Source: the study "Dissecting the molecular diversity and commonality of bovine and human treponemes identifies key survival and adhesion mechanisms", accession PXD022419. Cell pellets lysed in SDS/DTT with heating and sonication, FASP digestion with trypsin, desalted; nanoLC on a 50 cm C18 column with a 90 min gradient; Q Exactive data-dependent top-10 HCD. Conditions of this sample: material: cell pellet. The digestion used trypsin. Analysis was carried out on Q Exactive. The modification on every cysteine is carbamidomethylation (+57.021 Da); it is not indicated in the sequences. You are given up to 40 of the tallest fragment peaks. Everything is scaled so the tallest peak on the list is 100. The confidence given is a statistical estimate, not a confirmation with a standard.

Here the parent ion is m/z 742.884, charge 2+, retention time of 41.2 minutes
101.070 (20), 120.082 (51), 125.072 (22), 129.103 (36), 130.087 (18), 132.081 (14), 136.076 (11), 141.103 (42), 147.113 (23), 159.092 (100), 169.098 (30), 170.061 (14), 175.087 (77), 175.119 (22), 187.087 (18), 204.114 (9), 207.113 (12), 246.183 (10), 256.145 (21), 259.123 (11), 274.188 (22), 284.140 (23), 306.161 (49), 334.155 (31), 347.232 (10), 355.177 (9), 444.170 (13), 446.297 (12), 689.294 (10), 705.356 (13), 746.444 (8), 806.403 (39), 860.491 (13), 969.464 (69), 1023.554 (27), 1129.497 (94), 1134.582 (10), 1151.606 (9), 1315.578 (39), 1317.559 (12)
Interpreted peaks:
147.113,y1
246.183,y2
347.232,y3
446.297,y4
746.444,y7
860.491,y8
1023.554,y9
1151.606,y10
334.155,b2
129.103,y1-H2O
130.087,y1-NH3
1134.582,y10-NH3
306.161,a2
101.070,imm Q
120.082,imm F
136.076,imm Y
159.092,imm W
Proposed peptide: FWQYNGKDVTVK (confident, 98%)
Mods: none
Chemical formula: C70H101N17O19
Monoisotopic mass: 1483.7460 Da
Explained intensity: 41%
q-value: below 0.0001
Order taken from the database: F1-W2, G6-D8